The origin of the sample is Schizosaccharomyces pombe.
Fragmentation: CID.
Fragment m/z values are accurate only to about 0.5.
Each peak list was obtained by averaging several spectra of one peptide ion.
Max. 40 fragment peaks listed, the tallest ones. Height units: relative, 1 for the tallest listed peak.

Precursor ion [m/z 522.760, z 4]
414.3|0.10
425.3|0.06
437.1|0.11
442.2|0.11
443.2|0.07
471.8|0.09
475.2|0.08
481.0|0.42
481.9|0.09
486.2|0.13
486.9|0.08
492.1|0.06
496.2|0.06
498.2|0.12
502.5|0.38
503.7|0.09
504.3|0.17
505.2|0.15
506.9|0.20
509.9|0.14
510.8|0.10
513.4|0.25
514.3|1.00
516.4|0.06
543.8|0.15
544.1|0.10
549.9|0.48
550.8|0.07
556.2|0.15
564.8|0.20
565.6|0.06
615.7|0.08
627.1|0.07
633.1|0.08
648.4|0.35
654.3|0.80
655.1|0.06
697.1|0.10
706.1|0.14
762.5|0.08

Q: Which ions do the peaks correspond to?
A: 502.5 is y4 | 762.5 is y6 | 481.0 is y8++ | 648.4 is y11++ | 706.1 is y12++ | 654.3 is y17+++ | 442.2 is b4 | 496.2 is b9++ | 564.8 is b10++ | 425.3 is b4-NH3

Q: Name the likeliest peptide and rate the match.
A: KPSEVHDTPHPTM(+15.99)LPTER, almost certain, 99%